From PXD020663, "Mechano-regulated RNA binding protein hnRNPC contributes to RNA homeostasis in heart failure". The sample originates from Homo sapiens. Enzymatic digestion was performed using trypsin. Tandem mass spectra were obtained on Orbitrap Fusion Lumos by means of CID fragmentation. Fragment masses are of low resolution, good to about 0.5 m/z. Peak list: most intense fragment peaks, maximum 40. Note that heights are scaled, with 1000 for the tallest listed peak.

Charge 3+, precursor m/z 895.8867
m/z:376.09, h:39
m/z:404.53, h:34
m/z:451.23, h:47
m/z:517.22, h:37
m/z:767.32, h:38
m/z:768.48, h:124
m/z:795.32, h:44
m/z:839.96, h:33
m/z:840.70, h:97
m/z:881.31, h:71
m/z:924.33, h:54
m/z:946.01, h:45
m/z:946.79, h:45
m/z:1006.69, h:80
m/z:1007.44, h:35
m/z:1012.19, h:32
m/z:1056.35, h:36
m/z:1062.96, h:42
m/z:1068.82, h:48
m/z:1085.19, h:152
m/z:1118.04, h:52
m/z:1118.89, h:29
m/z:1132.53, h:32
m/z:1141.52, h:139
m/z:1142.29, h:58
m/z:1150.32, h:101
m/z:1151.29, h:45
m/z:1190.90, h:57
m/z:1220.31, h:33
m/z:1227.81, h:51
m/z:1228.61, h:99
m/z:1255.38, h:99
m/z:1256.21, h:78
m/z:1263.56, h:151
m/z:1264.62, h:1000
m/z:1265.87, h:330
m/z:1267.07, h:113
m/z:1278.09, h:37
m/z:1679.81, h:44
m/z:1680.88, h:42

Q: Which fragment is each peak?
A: [(451.23, "y1 +K(tmtpro)"), (795.32, "y4 +MNV"), (924.33, "y5 +E"), (1150.32, "y7 +PE"), (1679.81, "y9 +PK(tmtpro)"), (840.70, "y9^2"), (1085.19, "y11^2 +GK(tmtpro)"), (1141.52, "y12^2 +L"), (517.22, "b2 +(tmtpro)-VL"), (1006.69, "b4 +GK(tmtpro)"), (768.48, "b6^2 +PK(tmtpro)"), (881.31, "b8^2 +PE"), (946.01, "b9^2 +E"), (1068.82, "b11^2 +MN"), (1118.04, "b12^2 +V"), (376.09, "a1"), (1151.29, "y7 13C"), (1680.88, "y9 13C")]

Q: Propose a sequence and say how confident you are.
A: (tmtpro)-VLGK(tmtpro)PK(tmtpro)PEEMNVK(tmtpro) [very strong, 99%]

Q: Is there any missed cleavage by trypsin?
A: The peptide contains none.